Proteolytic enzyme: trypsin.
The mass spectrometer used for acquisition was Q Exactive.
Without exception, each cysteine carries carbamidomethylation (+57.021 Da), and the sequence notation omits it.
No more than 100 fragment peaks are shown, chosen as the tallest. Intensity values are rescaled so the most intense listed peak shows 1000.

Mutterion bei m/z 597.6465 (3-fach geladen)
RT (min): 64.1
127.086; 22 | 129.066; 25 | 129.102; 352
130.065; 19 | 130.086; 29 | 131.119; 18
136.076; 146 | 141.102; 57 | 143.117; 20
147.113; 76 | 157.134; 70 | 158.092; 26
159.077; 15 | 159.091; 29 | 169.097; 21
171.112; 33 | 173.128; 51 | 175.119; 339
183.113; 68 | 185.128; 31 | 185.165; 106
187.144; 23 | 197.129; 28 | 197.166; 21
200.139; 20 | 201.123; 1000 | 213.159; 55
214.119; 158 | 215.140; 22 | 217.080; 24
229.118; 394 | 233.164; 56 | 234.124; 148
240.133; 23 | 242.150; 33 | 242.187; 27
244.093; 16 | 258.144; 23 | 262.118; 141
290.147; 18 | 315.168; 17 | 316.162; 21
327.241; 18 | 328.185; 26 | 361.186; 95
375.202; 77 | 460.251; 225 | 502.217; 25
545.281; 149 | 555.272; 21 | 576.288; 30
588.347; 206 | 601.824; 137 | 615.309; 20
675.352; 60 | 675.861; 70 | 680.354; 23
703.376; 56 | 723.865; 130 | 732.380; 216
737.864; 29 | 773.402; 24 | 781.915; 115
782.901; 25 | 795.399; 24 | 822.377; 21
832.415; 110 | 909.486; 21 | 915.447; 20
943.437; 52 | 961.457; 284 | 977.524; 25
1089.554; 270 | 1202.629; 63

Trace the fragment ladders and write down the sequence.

The precursor, m/z 597.6465 with charge state 3+, has neutral mass 1789.918 Da.

y series | from C-terminus | start H2O + H+ (19.018):
y1 175.119: +156.101 = R
y2 290.147: +115.028 = D
y4 460.251: +170.104 = a gap consistent with A + V, or G + L/I
y5 588.347: +128.096 = K
y6 703.376: +115.029 = D
y7 832.415: +129.039 = E
y8 961.457: +129.042 = E
y9 1089.554: +128.097 = K
y10 1202.629: +113.075 = L/I
Taking the last y ion from MH+ leaves 588.30 = residues left unassigned

The b ions, taken from the N-terminus, build up from a proton (1.007):
b2 229.118: +228.111 = a gap consistent with D + L/I, or E + V, or M + P
b3 328.185: +99.067 = V

b 328.185 plus y 1202.629 differs from the neutral mass plus two protons by 261.12 = a gap consistent with F + N

From these steps alone: <gap 228.111>V<gap 261.12>LKEEDK<gap 170.104>DR. Any L could be I.

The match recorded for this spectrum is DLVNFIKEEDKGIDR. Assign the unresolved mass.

DL accounts for the 228.111 gap (calc. 228.111).
NF accounts for the 261.12 gap (calc. 261.111).
GI accounts for the 170.104 gap (calc. 170.106).
Its calculated mass is 1789.921 Da, and the precursor gives 1789.918.

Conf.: 0.99
Peak assignments: 143.117 (int. GI-CO), 158.092 (y1-NH3), 171.112 (int. GI), 175.119 (y1), 185.165 (int. LV-CO), 201.123 (a2), 213.159 (int. LV), 214.119 (int. VN), 229.118 (b2), 234.124 (int. NF-CO), 240.133 (int. KE-H2O), 242.187 (int. IK), 258.144 (int. KE), 262.118 (int. NF), 290.147 (y2), 328.185 (b3), 361.186 (int. VNF), 375.202 (int. NFI), 460.251 (y4), 502.217 (int. KEED), 545.281 (y9++), 588.347 (y5), 601.824 (y10++), 675.352 (y11++), 703.376 (y6), 723.865 (y12-NH3++), 732.380 (y12++), 773.402 (y13-NH3++), 781.915 (y13++), 832.415 (y7), 943.437 (y8-H2O), 961.457 (y8), 1089.554 (y9), 1202.629 (y10)